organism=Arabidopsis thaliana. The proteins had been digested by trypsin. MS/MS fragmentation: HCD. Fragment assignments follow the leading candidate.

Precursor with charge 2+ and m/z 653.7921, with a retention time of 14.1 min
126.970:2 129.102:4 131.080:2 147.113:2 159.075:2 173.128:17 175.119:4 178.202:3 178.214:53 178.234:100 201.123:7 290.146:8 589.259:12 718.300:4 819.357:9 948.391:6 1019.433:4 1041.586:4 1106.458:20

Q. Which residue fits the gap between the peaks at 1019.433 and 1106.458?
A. The residue mass of serine (S) is 87.032, which matches the gap of 87.025.

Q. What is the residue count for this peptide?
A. Residue count: 12.

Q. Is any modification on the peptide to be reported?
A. The answer is no.

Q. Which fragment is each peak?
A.
| m/z | ion |
|---|---|
| 1106.46 | y10 |
| 173.13 | a2 |
| 589.26 | y5 |
| 819.36 | y7 |
| 290.15 | y2 |
| 201.12 | b2 |
| 948.39 | y8 |
| 175.12 | y1 |
| 1019.43 | y9 |
| 718.30 | y6 |

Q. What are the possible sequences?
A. TVSAETEPSDDR
Confidence in the match: secure, 99%